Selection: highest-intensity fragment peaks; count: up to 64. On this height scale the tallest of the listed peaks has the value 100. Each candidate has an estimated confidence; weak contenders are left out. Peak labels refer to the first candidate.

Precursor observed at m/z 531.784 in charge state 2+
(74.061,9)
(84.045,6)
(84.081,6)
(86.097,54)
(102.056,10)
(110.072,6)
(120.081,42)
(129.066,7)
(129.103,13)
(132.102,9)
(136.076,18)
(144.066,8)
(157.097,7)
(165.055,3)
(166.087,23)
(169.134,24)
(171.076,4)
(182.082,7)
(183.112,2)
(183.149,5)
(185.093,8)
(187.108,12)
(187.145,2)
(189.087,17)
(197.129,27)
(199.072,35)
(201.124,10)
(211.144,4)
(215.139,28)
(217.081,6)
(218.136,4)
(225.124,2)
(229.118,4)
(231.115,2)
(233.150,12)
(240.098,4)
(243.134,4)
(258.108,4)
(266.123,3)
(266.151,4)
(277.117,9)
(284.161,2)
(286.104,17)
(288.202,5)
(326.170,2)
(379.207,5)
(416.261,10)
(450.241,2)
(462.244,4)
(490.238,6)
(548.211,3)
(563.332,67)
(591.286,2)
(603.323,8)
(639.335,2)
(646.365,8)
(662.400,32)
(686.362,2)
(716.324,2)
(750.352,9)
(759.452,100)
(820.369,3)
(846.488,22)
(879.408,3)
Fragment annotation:
ion	m/z
immonium T	74.061
immonium Q-NH3	84.045
immonium L/I	86.097
immonium F	120.081
y1	132.102
int SP-CO	157.097
int PV-CO	169.134
int SP	185.093
a2	189.087
int PV	197.129
b2-H2O	199.072
b2	217.081
int SPV-H2O	266.151
int SPV	284.161
b3-H2O	286.104
y2	288.202
y3	416.261
y4	563.332
y5	662.400
y6	759.452
y7	846.488
Best match: DTSPVFQRL
Certainty: 99%
Other contenders: -
Modified residues: none
Chemical formula: C47H75N13O15
Intensity explained: 64%
Cleavages seen: 7 of 8
Protein match: Midasin (MDN1, Q9NU22)
Protein positions: 118-126
Protein's organism: Homo sapiens
Order not shown by the fragments: D1-T2

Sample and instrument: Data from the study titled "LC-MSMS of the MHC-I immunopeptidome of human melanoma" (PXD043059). Taxon: Homo sapiens. Data were acquired on peptides that had not been treated with a protease. Spectra from orbitrap.